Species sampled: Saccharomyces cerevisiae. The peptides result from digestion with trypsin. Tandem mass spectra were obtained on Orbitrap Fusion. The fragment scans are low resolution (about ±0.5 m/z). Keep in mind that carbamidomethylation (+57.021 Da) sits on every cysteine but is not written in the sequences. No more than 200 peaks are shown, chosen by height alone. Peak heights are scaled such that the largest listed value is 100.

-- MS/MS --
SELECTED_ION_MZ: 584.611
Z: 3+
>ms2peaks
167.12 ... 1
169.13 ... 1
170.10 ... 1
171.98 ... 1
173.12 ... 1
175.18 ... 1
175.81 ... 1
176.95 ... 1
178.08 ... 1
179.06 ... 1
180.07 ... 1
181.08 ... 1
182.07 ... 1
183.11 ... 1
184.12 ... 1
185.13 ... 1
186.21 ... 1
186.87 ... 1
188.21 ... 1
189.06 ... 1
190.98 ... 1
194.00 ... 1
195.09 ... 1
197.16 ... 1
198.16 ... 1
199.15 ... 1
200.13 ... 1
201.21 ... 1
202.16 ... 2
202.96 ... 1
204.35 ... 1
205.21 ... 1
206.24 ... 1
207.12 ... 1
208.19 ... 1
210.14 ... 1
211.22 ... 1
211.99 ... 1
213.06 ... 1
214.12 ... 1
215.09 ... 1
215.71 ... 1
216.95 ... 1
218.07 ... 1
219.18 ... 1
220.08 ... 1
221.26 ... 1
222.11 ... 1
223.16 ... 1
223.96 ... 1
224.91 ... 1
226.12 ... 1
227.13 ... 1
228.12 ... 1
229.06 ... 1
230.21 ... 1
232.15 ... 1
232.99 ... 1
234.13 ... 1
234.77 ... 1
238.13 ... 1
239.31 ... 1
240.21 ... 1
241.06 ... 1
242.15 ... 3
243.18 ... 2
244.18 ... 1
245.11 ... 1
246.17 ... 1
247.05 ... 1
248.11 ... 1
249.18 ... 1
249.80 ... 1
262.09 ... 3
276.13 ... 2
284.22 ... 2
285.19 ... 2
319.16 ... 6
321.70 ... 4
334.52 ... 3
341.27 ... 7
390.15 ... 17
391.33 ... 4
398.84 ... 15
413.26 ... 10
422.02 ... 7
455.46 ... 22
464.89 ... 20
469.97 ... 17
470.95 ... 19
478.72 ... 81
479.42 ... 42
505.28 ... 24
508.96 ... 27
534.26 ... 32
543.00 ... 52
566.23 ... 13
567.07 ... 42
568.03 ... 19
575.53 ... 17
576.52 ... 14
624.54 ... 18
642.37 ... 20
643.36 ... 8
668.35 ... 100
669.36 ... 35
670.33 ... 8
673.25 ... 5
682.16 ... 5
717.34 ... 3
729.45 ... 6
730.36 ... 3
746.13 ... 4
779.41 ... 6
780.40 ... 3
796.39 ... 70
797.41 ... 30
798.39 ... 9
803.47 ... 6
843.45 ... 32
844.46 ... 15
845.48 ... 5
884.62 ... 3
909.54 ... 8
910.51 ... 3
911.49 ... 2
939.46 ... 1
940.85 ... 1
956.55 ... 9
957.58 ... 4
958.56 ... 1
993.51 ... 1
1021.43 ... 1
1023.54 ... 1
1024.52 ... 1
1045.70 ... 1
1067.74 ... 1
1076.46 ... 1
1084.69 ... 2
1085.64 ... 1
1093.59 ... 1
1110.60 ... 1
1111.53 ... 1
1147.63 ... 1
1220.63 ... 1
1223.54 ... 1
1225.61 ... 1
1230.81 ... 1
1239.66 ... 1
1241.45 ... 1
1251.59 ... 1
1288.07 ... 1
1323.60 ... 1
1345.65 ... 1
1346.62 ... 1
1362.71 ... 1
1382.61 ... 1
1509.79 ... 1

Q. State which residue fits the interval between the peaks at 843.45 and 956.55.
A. The two peaks differ by 113.10; this matches leucine or isoleucine (L/I), residue mass 113.08.

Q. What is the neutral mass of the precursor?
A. 1750.811 Da [(m/z − 1.00728) × 3].

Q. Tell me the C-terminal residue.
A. Lysine, K.

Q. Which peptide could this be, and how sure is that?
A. NGNEWELLYENKDK, probability 99%

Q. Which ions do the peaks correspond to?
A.
m/z 262.09: y(2)
m/z 390.15: y(3)
m/z 391.33: y(3) M+1
m/z 398.84: y(6)++
m/z 413.26: b(7)-H2O++
m/z 455.46: y(7)++
m/z 469.97: b(8)-H2O++
m/z 478.72: b(8)++
m/z 682.16: b(11)++
m/z 746.13: b(12)++
m/z 779.41: y(6)-NH3
m/z 780.40: y(6)-NH3 M+1
m/z 796.39: y(6)
m/z 797.41: y(6) M+1
m/z 803.47: b(13)++
m/z 843.45: b(7)
m/z 844.46: b(7) M+1
m/z 909.54: y(7)
m/z 910.51: y(7) M+1
m/z 956.55: b(8)
m/z 957.58: b(8) M+1

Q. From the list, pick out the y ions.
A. y2, y3, y6 and y7.

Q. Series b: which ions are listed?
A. b7, b8, b11, b12 and b13.

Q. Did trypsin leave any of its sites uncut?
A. Yes: after K12 (1 in all).

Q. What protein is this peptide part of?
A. Vacuolar protein sorting-associated protein 16 (VPS16, Q03308), residues 135 to 148.